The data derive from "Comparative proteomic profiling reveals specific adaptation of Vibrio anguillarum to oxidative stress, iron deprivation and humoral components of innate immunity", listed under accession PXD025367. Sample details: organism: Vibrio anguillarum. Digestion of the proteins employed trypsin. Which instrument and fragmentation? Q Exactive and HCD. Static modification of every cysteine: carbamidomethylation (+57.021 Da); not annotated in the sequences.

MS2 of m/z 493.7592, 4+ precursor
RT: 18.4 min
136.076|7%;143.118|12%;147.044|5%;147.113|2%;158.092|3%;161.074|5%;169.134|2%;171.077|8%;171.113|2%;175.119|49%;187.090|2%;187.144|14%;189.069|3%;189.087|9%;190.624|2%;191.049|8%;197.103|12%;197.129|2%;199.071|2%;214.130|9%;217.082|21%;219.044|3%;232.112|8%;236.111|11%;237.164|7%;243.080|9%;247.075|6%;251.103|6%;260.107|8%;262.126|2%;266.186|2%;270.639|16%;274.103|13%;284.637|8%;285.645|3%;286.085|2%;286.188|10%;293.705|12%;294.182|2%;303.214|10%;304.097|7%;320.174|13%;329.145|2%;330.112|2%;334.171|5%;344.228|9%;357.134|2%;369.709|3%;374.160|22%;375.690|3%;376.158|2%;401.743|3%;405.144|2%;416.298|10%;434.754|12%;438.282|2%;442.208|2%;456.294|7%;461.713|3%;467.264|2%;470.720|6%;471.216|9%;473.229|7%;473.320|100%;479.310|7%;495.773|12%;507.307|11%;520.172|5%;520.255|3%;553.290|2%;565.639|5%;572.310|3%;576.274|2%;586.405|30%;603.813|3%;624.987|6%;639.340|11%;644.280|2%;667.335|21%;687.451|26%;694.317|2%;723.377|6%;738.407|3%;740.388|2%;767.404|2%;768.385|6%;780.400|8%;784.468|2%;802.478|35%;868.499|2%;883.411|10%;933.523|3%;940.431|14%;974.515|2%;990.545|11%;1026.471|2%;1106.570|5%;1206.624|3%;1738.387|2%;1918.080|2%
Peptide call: VCGRPPVTDGMDTLGLKR (0.99)
PTMs: only the fixed ones | Molecular formula: C82H142N26O26S2 | Calculated monoisotopic mass: 1971.0030 Da | Neutral mass: 1971.008 Da
Assignments: 175.119: y1+, 303.214: y2+, 416.298: y3+, 473.320: y4+, 237.164: y4++, 586.405: y5+, 293.705: y5++, 687.451: y6+, 344.228: y6++, 802.478: y7+, 401.743: y7++, 933.523: y8+, 467.264: y8++, 990.545: y9+, 495.773: y9++, 553.290: y10++, 1206.624: y11+, 603.813: y11++, 624.987: y17+++, 260.107: b2+, 473.229: b4+, 285.645: b5++, 667.335: b6+, 334.171: b6++, 520.255: b10++, 158.092: y1-NH3+, 286.188: y2-NH3+, 456.294: y4-NH3+, 784.468: y7-H2O+, 232.112: a2+, 639.340: a6+, 143.118: LG-CO internal, 161.074: GM-CO internal, 169.134: PV-CO internal, 171.113: LG internal, 189.069: GM internal, 189.087: TD-CO internal, 197.129: PV internal, 199.071: TD-H2O internal, 214.130: GR internal, 217.082: TD internal, 247.075: MD internal, 274.103: TDG internal, 294.182: PPV internal, 304.097: DGM internal, 374.160: CGR internal, 405.144: TDGM internal, 471.216: CGRP internal